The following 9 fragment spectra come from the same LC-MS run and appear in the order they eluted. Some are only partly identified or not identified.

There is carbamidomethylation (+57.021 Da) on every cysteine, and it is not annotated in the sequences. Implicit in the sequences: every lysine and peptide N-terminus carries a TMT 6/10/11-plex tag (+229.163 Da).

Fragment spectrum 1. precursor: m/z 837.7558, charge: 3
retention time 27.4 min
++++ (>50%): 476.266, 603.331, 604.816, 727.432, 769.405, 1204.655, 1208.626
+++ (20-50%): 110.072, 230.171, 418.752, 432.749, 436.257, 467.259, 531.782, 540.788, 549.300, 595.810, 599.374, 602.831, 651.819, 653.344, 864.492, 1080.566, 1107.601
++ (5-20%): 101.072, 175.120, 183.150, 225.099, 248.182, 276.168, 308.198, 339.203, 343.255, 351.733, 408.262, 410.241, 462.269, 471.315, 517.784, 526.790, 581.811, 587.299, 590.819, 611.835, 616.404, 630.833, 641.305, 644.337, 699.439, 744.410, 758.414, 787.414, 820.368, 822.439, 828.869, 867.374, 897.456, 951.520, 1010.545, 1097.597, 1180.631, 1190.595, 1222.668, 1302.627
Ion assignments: no ion series assigned
Match: unknown

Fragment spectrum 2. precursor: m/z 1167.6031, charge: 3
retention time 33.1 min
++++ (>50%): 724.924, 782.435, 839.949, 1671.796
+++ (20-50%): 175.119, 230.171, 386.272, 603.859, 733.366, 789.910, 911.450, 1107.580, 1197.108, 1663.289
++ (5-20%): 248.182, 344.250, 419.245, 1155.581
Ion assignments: y1 175.119 | y3 419.245 | y8++ 603.859 | y10++ 724.924 | y11++ 782.435 | y12++ 839.949 | y18++ 1197.108 | b1 386.272 | b8 1107.580 | b11++ 733.366 | b12++ 789.910 | b14++ 911.450 | tag ion 230.171
Match: RPVHGESDTEQLQDDDIETTKVEMLR isolated at M+1 - 90%
Intensity explained: 76%
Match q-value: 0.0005
Protein's organism: Homo sapiens

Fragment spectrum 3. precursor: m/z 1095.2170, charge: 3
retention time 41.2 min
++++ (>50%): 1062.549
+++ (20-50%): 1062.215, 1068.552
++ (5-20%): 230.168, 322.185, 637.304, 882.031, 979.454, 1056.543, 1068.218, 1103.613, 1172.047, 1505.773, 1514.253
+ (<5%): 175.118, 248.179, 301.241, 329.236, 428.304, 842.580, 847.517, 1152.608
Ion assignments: y1 175.118 | y2 322.185 | y4 637.304 | y7 979.454 | b1 329.236 | b2 428.304 | b4 842.580 | b12++ 847.517 | b17++ 1152.608 | y20-H3PO4++ 1172.047 | b13-H3PO4++ 882.031 | b17-H3PO4++ 1103.613 | b23-H3PO4++ 1505.773 | a1 301.241 | tag ion 230.168
Match: VVGKPAQLGTQRS[+79.9663]QEADVQDWEFR isolated at M+1 - 85%
Intensity explained: 34%
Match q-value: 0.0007
Protein's organism: Homo sapiens

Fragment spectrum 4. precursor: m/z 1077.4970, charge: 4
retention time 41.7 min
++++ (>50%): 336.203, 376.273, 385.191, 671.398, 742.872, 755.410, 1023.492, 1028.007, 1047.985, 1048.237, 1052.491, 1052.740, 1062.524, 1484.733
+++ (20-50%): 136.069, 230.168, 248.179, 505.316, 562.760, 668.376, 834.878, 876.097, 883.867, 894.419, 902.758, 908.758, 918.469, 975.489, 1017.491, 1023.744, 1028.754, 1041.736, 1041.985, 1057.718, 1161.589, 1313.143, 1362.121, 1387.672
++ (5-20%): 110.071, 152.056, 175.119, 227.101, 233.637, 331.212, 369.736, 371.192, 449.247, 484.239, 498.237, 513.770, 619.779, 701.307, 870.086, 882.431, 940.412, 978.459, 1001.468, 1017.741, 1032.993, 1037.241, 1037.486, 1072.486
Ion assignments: y1 376.273 | y2 505.316 | y3 668.376 | y4 755.410 | y5 918.469 | y6 975.489 | y7 1062.524 | y8 1161.589 | y10 1387.672 | y11 1484.733 | y11++ 742.872 | b1 331.212 | b4++ 385.191 | b6++ 498.237 | b7++ 562.760 | b9++ 619.779 | b10++ 701.307 | b13++ 883.867 | b14++ 940.412 | b4-H3PO4 671.398 | b4-H3PO4++ 336.203 | b6-H3PO4++ 449.247 | b7-H3PO4++ 513.770 | b13-H3PO4++ 834.878 | int. PE 227.101 | tag ion 230.168
Match: TTRT[+79.9663]PEEGGYSYDISEKTTS[+79.9663]PPEVSGYSYEK isolated at M+1 - 65%; alternatively TTRT[+79.9663]PEEGGYSYDIS[+79.9663]EKTTSPPEVSGYSYEK isolated at M+1 - 5%; alternatively TTRT[+79.9663]PEEGGYSYDISEKT[+79.9663]TSPPEVSGYSYEK isolated at M+1 - 5%; alternatively TT[+79.9663]RTPEEGGYSYDISEKTTS[+79.9663]PPEVSGYSYEK isolated at M+1 - 5%
Protein's organism: Homo sapiens

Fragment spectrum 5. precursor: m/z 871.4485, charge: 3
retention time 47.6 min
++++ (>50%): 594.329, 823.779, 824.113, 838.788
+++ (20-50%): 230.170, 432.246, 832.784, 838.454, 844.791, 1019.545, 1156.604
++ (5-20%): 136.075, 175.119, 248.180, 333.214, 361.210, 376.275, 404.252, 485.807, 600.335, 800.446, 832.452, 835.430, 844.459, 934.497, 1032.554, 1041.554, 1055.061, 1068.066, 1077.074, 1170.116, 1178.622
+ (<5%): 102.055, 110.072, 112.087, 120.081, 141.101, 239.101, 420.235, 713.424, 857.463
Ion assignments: y1 175.119 | y7 835.430 | y8 934.497 | y10++ 594.329 | b1 361.210 | b2 432.246 | b4 600.335 | b5 713.424 | b6 800.446 | b7 857.463 | a1 333.214 | a2 404.252 | E immonium 102.055 | R-NH3 immonium 112.087 | Y immonium 136.075 | tag ion 230.170
Match: MAPALSGANLTS[+79.9663]PRVPLSAYER isolated at M+2 - 85%
Intensity explained: 28%
Protein's organism: Homo sapiens

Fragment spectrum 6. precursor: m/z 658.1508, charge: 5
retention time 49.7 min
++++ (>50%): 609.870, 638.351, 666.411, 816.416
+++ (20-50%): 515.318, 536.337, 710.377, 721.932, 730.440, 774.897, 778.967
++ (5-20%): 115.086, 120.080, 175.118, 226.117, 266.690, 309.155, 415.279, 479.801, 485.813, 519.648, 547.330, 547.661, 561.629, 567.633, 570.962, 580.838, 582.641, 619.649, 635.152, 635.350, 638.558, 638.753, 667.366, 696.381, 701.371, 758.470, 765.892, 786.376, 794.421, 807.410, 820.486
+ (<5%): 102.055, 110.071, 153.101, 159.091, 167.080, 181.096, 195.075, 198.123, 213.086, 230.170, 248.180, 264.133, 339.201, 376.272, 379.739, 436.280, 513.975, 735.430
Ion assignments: y1 175.118 | y2++ 266.690 | y4 758.470 | y4++ 379.739 | y5++ 436.280 | y6++ 485.813 | y7++ 536.337 | y8++ 609.870 | y9++ 666.411 | y10++ 730.440 | y11++ 778.967 | y11+++ 519.648 | b3++ 415.279 | b4++ 479.801 | b5++ 515.318 | b6++ 580.838 | b7++ 638.351 | b9++ 710.377 | b10++ 774.897 | y10-NH3++ 721.932 | y12-H3PO4++ 820.486 | b9-H2O++ 701.371 | b10-H2O++ 765.892 | b11-H3PO4++ 816.416 | int. PQ-CO 198.123 | int. PQ 226.117 | int. PQL 339.201 | E immonium 102.055 | F immonium 120.080 | tag ion 230.170
Match: KIEEAMDGSET[+79.9663]PQLFTVLPEKR isolated at M+1 - 95%
Intensity explained: 77%
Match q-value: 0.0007
Protein's organism: Homo sapiens

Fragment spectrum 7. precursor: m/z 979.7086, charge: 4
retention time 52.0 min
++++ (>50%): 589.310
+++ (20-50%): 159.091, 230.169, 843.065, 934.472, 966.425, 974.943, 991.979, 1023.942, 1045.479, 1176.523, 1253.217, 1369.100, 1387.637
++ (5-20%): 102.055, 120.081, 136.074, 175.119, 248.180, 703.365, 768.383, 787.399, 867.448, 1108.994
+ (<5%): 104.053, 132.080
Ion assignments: y1 175.119 | y8++ 589.310 | y10++ 703.365 | y14++ 934.472 | y15++ 991.979 | y20+++ 843.065 | b5 768.383 | b6 867.448 | b10 1387.637 | b15++ 966.425 | b16++ 1023.942 | b18++ 1108.994 | b22++ 1369.100 | precursor-NH3++++ 974.943 | E immonium 102.055 | F immonium 120.081 | Y immonium 136.074 | tag ion 230.169
Match: NGYGFVEFEDSRDADDAVYELN[+0.9840]GKELCGER isolated at M+2 - 90%
Intensity explained: 75%
Protein's organism: Homo sapiens

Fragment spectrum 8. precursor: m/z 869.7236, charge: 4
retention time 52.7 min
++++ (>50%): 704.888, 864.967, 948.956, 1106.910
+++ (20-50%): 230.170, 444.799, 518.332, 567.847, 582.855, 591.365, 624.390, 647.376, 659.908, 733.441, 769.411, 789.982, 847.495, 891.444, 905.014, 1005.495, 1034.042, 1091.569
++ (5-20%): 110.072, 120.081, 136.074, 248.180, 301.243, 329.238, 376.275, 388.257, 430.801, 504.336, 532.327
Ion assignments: y1 376.275 | y2 504.336 | y3 591.365 | y5++ 532.327 | y6++ 567.847 | y7++ 624.390 | y8++ 659.908 | y9++ 733.441 | y10++ 789.982 | y11++ 847.495 | y12++ 905.014 | y15++ 1091.569 | b3++ 388.257 | b4++ 444.799 | b5++ 518.332 | b6++ 582.855 | b7++ 647.376 | b8++ 704.888 | b9++ 769.411 | b11++ 891.444 | b12++ 948.956 | b13++ 1005.495 | precursor-H2O++++ 864.967 | F immonium 120.081 | tag ion 230.170
Match: KTSLFEEDEEDDLFAIAKDSQK isolated at M+1 - 99%
Intensity explained: 85%
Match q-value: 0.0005
Protein's organism: Homo sapiens

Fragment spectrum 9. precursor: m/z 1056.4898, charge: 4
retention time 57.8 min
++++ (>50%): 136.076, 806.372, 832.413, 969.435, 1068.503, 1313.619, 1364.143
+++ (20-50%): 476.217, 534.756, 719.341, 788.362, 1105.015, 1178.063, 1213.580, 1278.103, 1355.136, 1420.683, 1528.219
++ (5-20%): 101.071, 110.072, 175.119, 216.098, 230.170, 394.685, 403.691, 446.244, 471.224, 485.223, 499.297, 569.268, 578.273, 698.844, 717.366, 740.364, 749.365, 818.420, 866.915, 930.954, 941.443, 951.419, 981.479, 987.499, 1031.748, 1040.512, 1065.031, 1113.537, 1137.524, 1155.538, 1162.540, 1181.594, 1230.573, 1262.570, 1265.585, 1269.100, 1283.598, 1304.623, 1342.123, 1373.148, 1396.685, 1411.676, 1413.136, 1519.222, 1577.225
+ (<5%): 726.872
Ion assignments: y1 175.119 | y4 499.297 | y6 717.366 | y7 818.420 | y8 981.479 | y10 1181.594 | y12++ 726.872 | y14++ 832.413 | y18++ 1105.015 | y19++ 1162.540 | y21++ 1262.570 | y24++ 1413.136 | y27++ 1577.225 | b2 446.244 | b5 719.341 | b6 806.372 | b7 969.435 | b8 1068.503 | b9 1155.538 | b10 1283.598 | b11 1396.685 | y15-H3PO4++ 866.915 | y16-H3PO4++ 930.954 | y17-H3PO4++ 987.499 | y19-H3PO4++ 1113.537 | y20-H3PO4++ 1178.063 | y21-H3PO4++ 1213.580 | y22-H3PO4++ 1278.103 | y23-H3PO4++ 1313.619 | y24-H3PO4++ 1364.143 | y25-H3PO4++ 1420.683 | y27-H3PO4++ 1528.219 | b6-H2O 788.362 | b7-H2O 951.419 | b9-H2O 1137.524 | b10-H2O 1265.585 | b21-H3PO4++ 1230.573 | a7 941.443 | a8 1040.512 | int. SQ 216.098 | Q immonium 101.071 | H immonium 110.072 | Y immonium 136.076 | tag ion 230.170
Match: SEGTDSYVSQLTAEAEDHLQS[+79.9663]PNRDSLYTSMPNLR isolated at M+2 - 99%
Intensity explained: 79%
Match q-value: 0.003
Protein's organism: Homo sapiens

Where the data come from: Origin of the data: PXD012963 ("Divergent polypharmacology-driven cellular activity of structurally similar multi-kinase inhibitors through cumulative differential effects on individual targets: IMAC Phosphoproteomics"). Source organism: Homo sapiens. The study compares two structurally related multi-kinase inhibitors, foretinib and cabozantinib, in lung cancer cells to explain their different anticancer activity. This dataset holds IMAC phosphoproteomics of H1155 cells treated with either drug or DMSO in duplicate, with all six samples combined in one TMT 6-plex pool and split into fractions. Sample details: strain: NCI-H1155; material: cells; health: lung cancer cell line; dose: 1 µM; time: 3 h; extract: IMAC phosphopeptide enrichment; tmt channels: DMSO vehicle, foretinib, cabozantinib (duplicates each). Proteins were subjected to digestion with trypsin. Source instrument: Q Exactive.